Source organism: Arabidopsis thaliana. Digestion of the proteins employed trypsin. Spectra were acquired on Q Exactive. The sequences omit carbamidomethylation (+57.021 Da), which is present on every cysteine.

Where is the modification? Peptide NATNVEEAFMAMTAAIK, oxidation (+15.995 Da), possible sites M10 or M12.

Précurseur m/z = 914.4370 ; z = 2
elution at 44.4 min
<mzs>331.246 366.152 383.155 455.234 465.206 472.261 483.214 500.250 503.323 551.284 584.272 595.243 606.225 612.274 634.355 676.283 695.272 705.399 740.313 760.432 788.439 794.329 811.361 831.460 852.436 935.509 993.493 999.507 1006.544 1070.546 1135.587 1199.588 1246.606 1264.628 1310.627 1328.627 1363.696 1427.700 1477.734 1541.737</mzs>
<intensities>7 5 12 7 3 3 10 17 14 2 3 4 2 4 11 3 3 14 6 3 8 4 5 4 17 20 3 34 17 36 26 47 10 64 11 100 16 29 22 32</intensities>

The peptide is NATNVEEAFM(+15.99)AMTAAIK, with the modification on M10. A fit to y_6 at 634.355 and y_7 at 705.399 is obtained with M10 and not with M12.

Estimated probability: 0.99
Peak identities: 503.323 y_5, 634.355 y_6, 705.399 y_7, 852.436 y_8, 999.507 y_9, 1070.546 y_10, 1199.588 y_11, 1328.627 y_12, 1427.700 y_13, 1541.737 y_14, 500.250 b_5, 788.439 y_8-CH4SO, 935.509 y_9-CH4SO, 1006.544 y_10-CH4SO, 1135.587 y_11-CH4SO, 1264.628 y_12-CH4SO, 1310.627 y_12-H2O, 1363.696 y_13-CH4SO, 612.274 b_6-NH3, 811.361 b_8-H2O, 366.152 AFM(+15.99) internal